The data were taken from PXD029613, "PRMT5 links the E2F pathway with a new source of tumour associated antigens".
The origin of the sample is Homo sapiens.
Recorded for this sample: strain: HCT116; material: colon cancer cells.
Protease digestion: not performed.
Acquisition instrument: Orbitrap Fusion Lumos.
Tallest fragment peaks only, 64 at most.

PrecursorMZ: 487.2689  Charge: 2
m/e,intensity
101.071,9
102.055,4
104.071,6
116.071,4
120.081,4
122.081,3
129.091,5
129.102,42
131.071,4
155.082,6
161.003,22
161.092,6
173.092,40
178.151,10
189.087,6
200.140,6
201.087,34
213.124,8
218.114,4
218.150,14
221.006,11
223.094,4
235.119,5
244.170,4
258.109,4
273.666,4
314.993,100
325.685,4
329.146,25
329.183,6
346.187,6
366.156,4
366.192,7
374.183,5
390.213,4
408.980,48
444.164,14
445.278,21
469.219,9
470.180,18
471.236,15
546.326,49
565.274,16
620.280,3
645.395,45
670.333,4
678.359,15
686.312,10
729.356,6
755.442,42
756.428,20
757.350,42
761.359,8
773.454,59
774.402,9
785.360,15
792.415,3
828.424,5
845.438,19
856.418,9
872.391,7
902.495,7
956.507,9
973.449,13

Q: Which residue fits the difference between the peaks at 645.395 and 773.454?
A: Gap 128.059: glutamine (Q), residue mass 128.059.

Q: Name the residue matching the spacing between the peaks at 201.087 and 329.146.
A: Observed difference: 128.059. Matching residue: glutamine (Q). Residue mass: 128.059.

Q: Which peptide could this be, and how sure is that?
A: AEQVTGGIKA (almost certain, 99%)

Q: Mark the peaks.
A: 101.071 is Imm-Q | 102.055 is Imm-E | 173.092 is a2+ | 200.140 is y2-H2O+ | 201.087 is b2+ | 218.150 is y2+ | 273.666 is y6++ | 329.146 is b3+ | 329.183 is int. QVT | 445.278 is y5+ | 546.326 is y6+ | 645.395 is y7+ | 755.442 is y8-H2O+ | 756.428 is y8-NH3+ | 773.454 is y8+ | 902.495 is y9+

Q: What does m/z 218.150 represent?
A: m/z 218.150 is labelled y2+, which refers to the last 2 residues (KA), charge 1+.

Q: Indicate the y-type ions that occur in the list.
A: y2, y5, y6, y7, y8 and y9.

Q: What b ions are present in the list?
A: b2 and b3.